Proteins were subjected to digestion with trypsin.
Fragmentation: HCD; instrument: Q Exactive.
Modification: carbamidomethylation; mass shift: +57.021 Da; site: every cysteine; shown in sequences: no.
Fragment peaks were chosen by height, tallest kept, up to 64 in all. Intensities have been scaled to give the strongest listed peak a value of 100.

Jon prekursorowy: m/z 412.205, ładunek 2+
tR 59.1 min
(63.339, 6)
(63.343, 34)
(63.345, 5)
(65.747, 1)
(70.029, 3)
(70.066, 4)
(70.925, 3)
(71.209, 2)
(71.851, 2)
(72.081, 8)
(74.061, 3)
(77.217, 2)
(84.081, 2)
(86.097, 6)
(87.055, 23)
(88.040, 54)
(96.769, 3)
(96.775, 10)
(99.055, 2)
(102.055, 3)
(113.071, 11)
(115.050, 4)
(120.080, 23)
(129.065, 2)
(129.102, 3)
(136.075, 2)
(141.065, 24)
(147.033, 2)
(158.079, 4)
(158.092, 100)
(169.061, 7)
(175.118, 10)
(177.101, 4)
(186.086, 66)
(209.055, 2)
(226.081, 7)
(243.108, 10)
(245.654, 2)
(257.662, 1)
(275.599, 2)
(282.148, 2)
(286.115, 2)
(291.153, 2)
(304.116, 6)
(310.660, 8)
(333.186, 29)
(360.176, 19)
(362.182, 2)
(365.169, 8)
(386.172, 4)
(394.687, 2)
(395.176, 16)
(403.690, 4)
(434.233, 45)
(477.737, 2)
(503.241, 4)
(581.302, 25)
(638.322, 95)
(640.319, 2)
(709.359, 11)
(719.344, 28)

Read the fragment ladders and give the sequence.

The precursor is at m/z 412.205, its charge is 2+, and its neutral mass is 822.395 Da.

y ladder from the C-terminus, baseline water + proton = 19.018:
y1 175.118: +156.100 = R
y3 333.186: +158.068 = a mass that would fit A + S, or G + T
y4 434.233: +101.047 = T
y5 581.302: +147.069 = F
y6 638.322: +57.020 = G
y7 709.359: +71.037 = A
Last y -> MH+ (whole peptide): 114.04 = N

For the b series, read from the N-terminus and start from a proton (1.007):
b2 186.086: +185.079 = a mass that would fit A + N, or G + Q
b3 243.108: +57.022 = G

That gives NAGFT[gap 158.068]R; these steps do not settle the rest.

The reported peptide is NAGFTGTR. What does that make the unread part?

Gap 158.068 -> GT (158.069)
Whole peptide: calculated 822.398 Da, measured 822.395.

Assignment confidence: near certain
Ions assigned: 74.061 immonium T, 87.055 a1, 120.080 immonium F, 129.065 internal AG, 158.092 a2, 169.061 b2-17, 175.118 y1, 186.086 b2, 226.081 b3-17, 243.108 b3, 282.148 y5-18^2, 291.153 y5^2, 310.660 y6-18^2, 333.186 y3, 403.690 parent-17^2, 434.233 y4, 581.302 y5, 638.322 y6, 709.359 y7